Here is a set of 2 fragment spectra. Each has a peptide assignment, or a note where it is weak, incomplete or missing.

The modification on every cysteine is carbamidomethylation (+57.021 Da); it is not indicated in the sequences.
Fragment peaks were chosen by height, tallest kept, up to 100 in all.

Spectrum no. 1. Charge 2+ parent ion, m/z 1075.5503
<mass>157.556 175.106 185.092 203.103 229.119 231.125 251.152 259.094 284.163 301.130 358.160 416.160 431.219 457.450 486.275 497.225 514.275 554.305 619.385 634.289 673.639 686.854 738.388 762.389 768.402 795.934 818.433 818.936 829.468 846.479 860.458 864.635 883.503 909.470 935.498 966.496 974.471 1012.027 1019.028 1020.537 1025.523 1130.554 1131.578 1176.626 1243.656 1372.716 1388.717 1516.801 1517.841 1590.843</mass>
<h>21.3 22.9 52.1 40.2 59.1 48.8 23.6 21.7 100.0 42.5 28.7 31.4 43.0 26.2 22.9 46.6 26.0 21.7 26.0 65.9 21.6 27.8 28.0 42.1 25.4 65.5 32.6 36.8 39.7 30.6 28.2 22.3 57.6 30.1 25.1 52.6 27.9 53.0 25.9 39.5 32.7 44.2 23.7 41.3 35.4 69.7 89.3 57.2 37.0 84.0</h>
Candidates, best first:
* TTVEEPIHIRPDKHYN(deam)SI - moderate, 70%
Peak identities: 284.163 [b3-18], 1388.717 [b12], 1590.843 [y13], 634.289 [y5], 795.934 [y13^2], 229.119 [int VE], 1516.801 [b13], 966.496 [b16^2], 185.092 [b2-18], 497.225 [y4], 1130.554 [y9], 431.219 [b4], 301.130 [int HY], 762.389 [y6], 1176.626 [b10], 203.103 [b2], 1020.537 [b9], 818.936 [b14-17^2], 1243.656 [y10], 818.433 [b14-18^2], 416.160 [int HYN(deam)], 358.160 [int VEE], 860.458 [y14^2], 738.388 [y12-18^2], 974.471 [y8], 251.152 [int IH], 175.106 [a2], 259.094 [int EE]

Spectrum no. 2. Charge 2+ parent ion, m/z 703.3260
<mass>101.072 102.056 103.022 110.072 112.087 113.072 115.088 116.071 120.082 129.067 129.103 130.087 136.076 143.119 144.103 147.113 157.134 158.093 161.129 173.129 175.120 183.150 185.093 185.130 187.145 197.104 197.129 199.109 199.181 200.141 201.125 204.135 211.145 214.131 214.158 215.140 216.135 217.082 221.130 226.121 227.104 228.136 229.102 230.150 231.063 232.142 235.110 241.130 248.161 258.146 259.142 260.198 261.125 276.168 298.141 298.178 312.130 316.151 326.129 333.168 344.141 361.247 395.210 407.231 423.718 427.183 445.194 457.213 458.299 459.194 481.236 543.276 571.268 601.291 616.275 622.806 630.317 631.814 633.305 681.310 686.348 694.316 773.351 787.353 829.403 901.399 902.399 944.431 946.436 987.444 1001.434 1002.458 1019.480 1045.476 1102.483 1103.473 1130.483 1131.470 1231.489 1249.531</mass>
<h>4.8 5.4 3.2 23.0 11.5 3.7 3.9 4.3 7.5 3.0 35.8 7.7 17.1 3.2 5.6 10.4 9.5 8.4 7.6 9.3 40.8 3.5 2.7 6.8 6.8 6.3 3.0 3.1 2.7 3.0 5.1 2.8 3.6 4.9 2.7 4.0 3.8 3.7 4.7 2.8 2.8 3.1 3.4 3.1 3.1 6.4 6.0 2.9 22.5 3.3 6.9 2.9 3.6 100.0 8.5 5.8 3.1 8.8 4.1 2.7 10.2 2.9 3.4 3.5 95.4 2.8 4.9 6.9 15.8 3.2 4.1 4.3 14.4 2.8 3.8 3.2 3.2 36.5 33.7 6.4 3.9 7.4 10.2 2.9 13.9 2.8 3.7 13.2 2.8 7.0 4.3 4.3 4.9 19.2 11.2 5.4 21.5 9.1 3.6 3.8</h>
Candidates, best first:
* (fo)-DSLTDGRPMETR - strong, 85%
PTMs: formylation on the N-terminus | Precursor mass error: +5.1 ppm | Protein's organism: Kuenenia stuttgartiensis | Order not shown by the fragments: P8-M9
Peak identities: 276.168 [y2], 423.718 [y7^2], 175.120 [y1], 631.814 [y11^2], 633.305 [y5], 1130.483 [b10], 1045.476 [y9-17], 829.403 [y7-17], 944.431 [y8-17], 112.087 [imm(R-17)], 1102.483 [a10], 344.141 [b3], 773.351 [b7], 173.129 [int SL-28], 316.151 [a3], 158.093 [y1-17], 694.316 [precursor-18^2], 259.142 [y2-17], 187.145 [int LT-28], 102.056 [imm(E)], 201.125 [int SL], 214.131 [int GR], 445.194 [b4], 1001.434 [b9], 481.236 [y8^2], 215.140 [int LT], 616.275 [b11^2], 217.082 [int TD], 229.102 [int PM], 395.210 [y6^2], 622.806 [y11-18^2], 459.194 [int PMET], 231.063 [b2], 197.129 [int LT-18], 427.183 [b4-18]

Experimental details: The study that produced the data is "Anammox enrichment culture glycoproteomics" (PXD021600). The study's record names Candidatus Kuenenia stuttgartensis and Candidatus Brocadia sapporoensis. Sample details: material: enrichment culture biomass. Enzymatic digestion was performed using trypsin. Acquisition details: instrument Q Exactive, fragmentation HCD.